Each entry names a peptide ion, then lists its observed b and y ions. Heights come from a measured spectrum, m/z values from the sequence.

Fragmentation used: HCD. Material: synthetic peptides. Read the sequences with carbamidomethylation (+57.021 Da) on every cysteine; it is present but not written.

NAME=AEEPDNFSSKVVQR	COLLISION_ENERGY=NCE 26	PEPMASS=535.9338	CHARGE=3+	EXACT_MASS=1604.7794
idx	m/z	RA %	annotation
1	950.542	1	y8
2	803.473	3	y7
3	767.878	3	y13++
4	716.441	2	y6
5	703.357	36	y12++
6	638.836	100	y11++
7	590.309	6	y10++
8	532.796	7	y9++
9	501.314	3	y4
10	475.775	3	y8++
11	402.246	8	y3
12	330.130	7	b3
13	303.178	2	y2
14	201.087	31	b2
15	175.119	1	y1

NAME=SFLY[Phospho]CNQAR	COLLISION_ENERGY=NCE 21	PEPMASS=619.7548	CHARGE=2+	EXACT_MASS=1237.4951
idx	m/z	RA %	annotation
1	1064.391	3	b8
2	1004.402	32	y7
3	993.354	3	b7
4	891.318	48	y6
5	865.295	2	b6
6	751.252	2	b5
7	648.288	21	y5
8	591.221	13	b4
9	576.239	11	y8++
10	502.705	100	y7++
11	488.258	6	y4
12	374.215	4	y3
13	348.192	15	b3
14	246.156	7	y2
15	235.108	35	b2
16	175.119	6	y1

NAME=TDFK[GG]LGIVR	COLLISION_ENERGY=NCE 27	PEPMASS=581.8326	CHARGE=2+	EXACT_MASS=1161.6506
idx	m/z	RA %	annotation
1	1061.610	3	y8
2	988.546	5	b8
3	946.583	25	y7
4	889.478	6	b7
5	799.515	37	y6
6	776.394	3	b6
7	719.372	17	b5
8	606.288	22	b4
9	557.377	100	y5
10	531.309	13	y8++
11	473.795	99	y7++
12	444.293	84	y4
13	400.261	7	y6++
14	387.271	8	y3
15	364.150	7	b3
16	274.187	19	y2
17	217.082	23	b2
18	175.119	16	y1

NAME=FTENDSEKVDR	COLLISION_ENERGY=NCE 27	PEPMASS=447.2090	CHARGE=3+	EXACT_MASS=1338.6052
idx	m/z	RA %	annotation
1	962.454	7	y8
2	848.411	6	y7
3	733.384	7	y6
4	646.352	3	y5
5	596.776	100	y10++
6	546.252	66	y9++
7	517.309	7	y4
8	481.731	25	y8++
9	424.709	4	y7++
10	389.214	9	y3
11	367.196	7	y6++
12	290.146	5	y2
13	249.123	9	b2
14	175.119	12	y1

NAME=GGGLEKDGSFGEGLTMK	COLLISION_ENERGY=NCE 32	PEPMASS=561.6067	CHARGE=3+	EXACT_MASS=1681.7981
idx	m/z	RA %	annotation
1	1141.519	8	y11
2	1026.492	7	y10
3	969.471	2	y9
4	948.442	3	b10
5	882.439	18	y8
6	801.374	35	b9
7	784.885	14	y15++
8	756.374	7	y14++
9	735.371	100	y7
10	714.342	8	b8
11	699.832	16	y13++
12	678.349	38	y6
13	657.320	7	b7
14	635.311	11	y12++
15	549.307	61	y5
16	542.293	2	b6
17	492.285	5	y4
18	441.723	6	y8++
19	414.198	2	b5
20	379.201	24	y3
21	368.189	2	y7++
22	285.156	7	b4
23	278.153	18	y2
24	172.072	6	b3
25	147.113	29	y1
26	115.050	10	b2

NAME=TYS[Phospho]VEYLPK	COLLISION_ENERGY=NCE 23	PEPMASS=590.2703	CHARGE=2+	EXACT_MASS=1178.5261
idx	m/z	RA %	annotation
1	1078.486	3	y8
2	936.375	4	b7
3	915.422	100	y7
4	823.291	4	b6
5	748.424	14	y6
6	660.228	4	b5
7	649.356	28	y5
8	539.746	17	y8++
9	520.313	12	y4
10	432.117	8	b3
11	357.250	15	y3
12	265.118	51	b2
13	244.166	50	y2
14	147.113	3	y1

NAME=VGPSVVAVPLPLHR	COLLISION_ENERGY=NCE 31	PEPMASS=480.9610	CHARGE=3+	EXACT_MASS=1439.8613
idx	m/z	RA %	annotation
1	1001.625	2	y9
2	902.557	9	y8
3	831.520	4	y7
4	732.452	80	y6
5	709.424	9	b8
6	671.404	2	y13++
7	635.399	12	y5
8	610.356	23	b7
9	539.319	6	b6
10	522.315	100	y4
11	501.316	3	y9++
12	440.250	5	b5
13	425.262	5	y3
14	416.264	4	y7++
15	366.729	19	y6++
16	341.182	5	b4
17	318.203	4	y5++
18	312.178	6	y2
19	261.661	27	y4++
20	175.119	25	y1
21	157.097	7	b2